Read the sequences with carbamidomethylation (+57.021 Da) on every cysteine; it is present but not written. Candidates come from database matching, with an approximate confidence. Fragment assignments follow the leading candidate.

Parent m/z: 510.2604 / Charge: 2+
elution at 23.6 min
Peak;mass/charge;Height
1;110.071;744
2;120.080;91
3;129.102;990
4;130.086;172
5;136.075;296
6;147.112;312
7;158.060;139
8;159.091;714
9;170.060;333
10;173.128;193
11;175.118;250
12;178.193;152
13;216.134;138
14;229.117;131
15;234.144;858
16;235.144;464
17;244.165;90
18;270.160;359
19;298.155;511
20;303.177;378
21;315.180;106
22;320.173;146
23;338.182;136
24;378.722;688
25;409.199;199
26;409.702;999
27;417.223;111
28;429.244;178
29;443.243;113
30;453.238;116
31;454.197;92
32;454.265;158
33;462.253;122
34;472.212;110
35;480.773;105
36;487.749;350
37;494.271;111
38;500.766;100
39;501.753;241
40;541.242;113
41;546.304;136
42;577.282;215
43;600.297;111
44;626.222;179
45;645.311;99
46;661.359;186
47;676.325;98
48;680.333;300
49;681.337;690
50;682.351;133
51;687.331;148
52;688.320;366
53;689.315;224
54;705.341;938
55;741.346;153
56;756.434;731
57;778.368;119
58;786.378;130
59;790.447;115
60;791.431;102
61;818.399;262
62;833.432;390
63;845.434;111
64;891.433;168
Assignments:
- y1 +K, 147.112
- y2 +S, 234.144
- y4 +LD, 462.253
- y5 +D, 577.282
- y6 +Q, 705.341
- y7 +K, 833.432
- y7^2, 417.223
- b2 +WK, 315.180
- b3 +Q, 443.243
- b6 +DLD, 786.378
- y1-H2O, 129.102
- y1-NH3, 130.086
- y2-H2O, 216.134
- y6-H2O, 687.331
- y6-NH3, 688.320
- b2-NH3, 298.155
- b4-NH3, 541.242
- precursor-NH3^2, 501.753
- Imm-W, 159.091
Interpretation: WKQDLDSK, very high, 99%
Mods: none; Chemical formula: C45H70N12O15; Precursor mass error: -2.1 ppm; Explained intensity: 38%; Cleavages seen: 6 of 7; Species: Homo sapiens; Stretches of unproven order: L5-D6

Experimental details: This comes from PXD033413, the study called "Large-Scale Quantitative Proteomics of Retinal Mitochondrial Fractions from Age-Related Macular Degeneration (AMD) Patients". In terms of species, the sample is from Homo sapiens. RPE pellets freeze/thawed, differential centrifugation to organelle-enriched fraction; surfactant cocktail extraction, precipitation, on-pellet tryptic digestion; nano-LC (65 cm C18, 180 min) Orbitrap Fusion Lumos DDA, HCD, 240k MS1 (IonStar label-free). Recorded for this sample: material: retinal pigment epithelium, organelle-enriched fraction; clinical group: no AMD (Minnesota Grading System stage 1). Cleavage enzyme: trypsin. For these measurements the instrument was Orbitrap Fusion Lumos.